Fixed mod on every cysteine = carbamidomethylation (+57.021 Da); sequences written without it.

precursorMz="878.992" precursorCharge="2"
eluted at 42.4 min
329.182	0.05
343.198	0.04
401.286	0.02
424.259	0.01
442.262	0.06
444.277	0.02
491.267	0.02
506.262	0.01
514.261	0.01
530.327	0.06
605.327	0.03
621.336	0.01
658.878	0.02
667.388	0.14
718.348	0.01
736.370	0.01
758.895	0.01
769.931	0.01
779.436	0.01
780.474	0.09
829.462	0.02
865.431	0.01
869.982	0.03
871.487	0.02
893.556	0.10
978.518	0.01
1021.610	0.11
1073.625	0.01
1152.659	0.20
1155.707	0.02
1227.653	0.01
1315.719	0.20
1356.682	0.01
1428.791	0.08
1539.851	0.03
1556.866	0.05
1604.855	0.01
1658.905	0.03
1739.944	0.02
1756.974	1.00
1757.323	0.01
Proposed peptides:
  VTQLYMQLLHEIIR [firm]
PTMs: none; Elemental formula: C80H133N21O21S; Monoisotopic mass: 1755.9706 Da; Share of listed intensity explained: 91%; Backbone bonds with an ion: 11 of 13; Order not fixed by the main ion series: I12-R14
Peak identities: 1756.974 = precursor, 1152.659 = y9, 1315.719 = y10, 667.388 = y5, 1021.610 = y8, 893.556 = y7, 780.474 = y6, 1428.791 = y11, 530.327 = y4, 442.262 = b4, 329.182 = b3, 1556.866 = y12, 343.198 = int. TQL, 869.982 = precursor-H2O^2+, 1539.851 = y12-NH3, 605.327 = b5, 401.286 = y3, 829.462 = y13^2+, 506.262 = int. TQLY, 424.259 = b4-H2O, 769.931 = y12-H2O^2+, 1227.653 = b10, 1356.682 = b11, 718.348 = b6-H2O, 736.370 = b6

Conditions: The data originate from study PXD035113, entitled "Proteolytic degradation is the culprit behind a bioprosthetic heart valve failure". The sample analysed here came from Homo sapiens. The protease used was trypsin. The instrument was maXis.